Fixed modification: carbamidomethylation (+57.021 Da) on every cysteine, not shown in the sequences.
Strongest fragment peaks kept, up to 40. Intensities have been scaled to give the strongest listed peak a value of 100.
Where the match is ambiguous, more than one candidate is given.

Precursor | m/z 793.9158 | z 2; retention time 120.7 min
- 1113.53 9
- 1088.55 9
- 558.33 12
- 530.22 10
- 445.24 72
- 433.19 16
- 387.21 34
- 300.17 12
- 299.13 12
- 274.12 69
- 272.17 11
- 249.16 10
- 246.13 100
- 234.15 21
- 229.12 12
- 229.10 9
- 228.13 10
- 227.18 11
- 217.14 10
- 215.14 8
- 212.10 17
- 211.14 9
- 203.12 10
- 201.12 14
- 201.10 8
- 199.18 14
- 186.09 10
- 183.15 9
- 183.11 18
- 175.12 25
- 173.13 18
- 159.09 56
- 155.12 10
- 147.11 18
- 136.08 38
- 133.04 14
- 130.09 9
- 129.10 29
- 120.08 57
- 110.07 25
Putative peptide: CLILWDDILPNSK [0.99]
PTMs: only the fixed ones; Elemental formula: C72H115N17O21S; Error: -0.2 ppm; Matched intensity: 63%; Bonds covered: 6 of 12; From protein: Anaphase-promoting complex subunit 1 (ANAPC1, Q9H1A4); Protein positions: 1412-1424; Neutral mass: 1585.817 Da
Peaks accounted for:
- 1113.53 9 (none)
- 1088.55 9 (none)
- 558.33 12 (y5)
- 530.22 10 (none)
- 445.24 72 (y4)
- 433.19 16 (none)
- 387.21 34 (b3)
- 300.17 12 (int(LW))
- 299.13 12 (int(PNS))
- 274.12 69 (b2)
- 272.17 11 (none)
- 249.16 10 (none)
- 246.13 100 (a2)
- 234.15 21 (y2)
- 229.12 12 (int(DI))
- 229.10 9 (none)
- 228.13 10 (none)
- 227.18 11 (int(LI))
- 217.14 10 (none)
- 215.14 8 (none)
- 212.10 17 (int(PN))
- 211.14 9 (int(LP))
- 203.12 10 (none)
- 201.12 14 (int(DI-CO))
- 201.10 8 (none)
- 199.18 14 (int(LI-CO))
- 186.09 10 (none)
- 183.15 9 (int(LP-CO))
- 183.11 18 (none)
- 175.12 25 (none)
- 173.13 18 (none)
- 159.09 56 (W immonium)
- 155.12 10 (none)
- 147.11 18 (y1)
- 136.08 38 (none)
- 133.04 14 (a1)
- 130.09 9 (y1-NH3)
- 129.10 29 (y1-H2O)
- 120.08 57 (none)
- 110.07 25 (none)

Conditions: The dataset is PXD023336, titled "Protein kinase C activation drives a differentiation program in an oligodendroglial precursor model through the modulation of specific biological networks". Sample origin: Homo sapiens. The sample: strain: MO3.13 oligodendroglial cell line; material: cells; treatment: untreated control; medium: DMEM high glucose with 10% FBS. Peptides were generated by digestion with trypsin. Note that the data were acquired on Q Exactive with HCD fragmentation.